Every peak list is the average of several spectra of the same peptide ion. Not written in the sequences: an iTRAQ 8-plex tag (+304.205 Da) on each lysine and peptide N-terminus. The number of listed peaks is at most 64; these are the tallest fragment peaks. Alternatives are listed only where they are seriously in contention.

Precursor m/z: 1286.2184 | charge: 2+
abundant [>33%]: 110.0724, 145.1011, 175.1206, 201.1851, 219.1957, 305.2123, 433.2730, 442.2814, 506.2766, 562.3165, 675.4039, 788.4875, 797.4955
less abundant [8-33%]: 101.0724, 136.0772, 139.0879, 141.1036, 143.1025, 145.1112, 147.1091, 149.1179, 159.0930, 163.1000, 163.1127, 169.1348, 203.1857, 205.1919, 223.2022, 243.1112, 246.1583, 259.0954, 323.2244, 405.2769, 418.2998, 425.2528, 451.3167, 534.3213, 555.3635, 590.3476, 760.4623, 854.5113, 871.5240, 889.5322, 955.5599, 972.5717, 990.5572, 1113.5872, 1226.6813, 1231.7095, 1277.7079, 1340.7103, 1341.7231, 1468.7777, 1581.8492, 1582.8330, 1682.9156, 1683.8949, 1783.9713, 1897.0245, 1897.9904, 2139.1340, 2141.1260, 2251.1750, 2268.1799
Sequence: QELLTTLQNLSNDELLPVAR
Confidence: very strong
Close rivals: none
Modified residues: only the fixed ones; Monoisotopic mass: 2570.4222 Da; Matched intensity: 58%; Bond coverage: 15 of 19; Organism: Escherichia coli
What each peak is: 101.0724 immonium Q | 175.1206 y1 | 243.1112 internal QN | 246.1583 y2 | 305.2123 whole tag | 405.2769 a1 | 425.2528 y4-17 | 433.2730 b1 | 442.2814 y4 | 534.3213 a2 | 555.3635 y5 | 562.3165 b2 | 675.4039 b3 | 788.4875 b4 | 797.4955 y7 | 871.5240 b5-18 | 889.5322 b5 | 972.5717 b6-18 | 990.5572 b6 | 1113.5872 y10 | 1226.6813 y11 | 1231.7095 b8 | 1277.7079 parent-17^2 | 1340.7103 y12 | 1341.7231 y12+i | 1468.7777 y13 | 1581.8492 y14 | 1582.8330 y14+i | 1682.9156 y15 | 1683.8949 y15+i | 1783.9713 y16 | 1897.0245 y17 | 2139.1340 y19

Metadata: Sample from Escherichia coli. The method of fragmentation was HCD.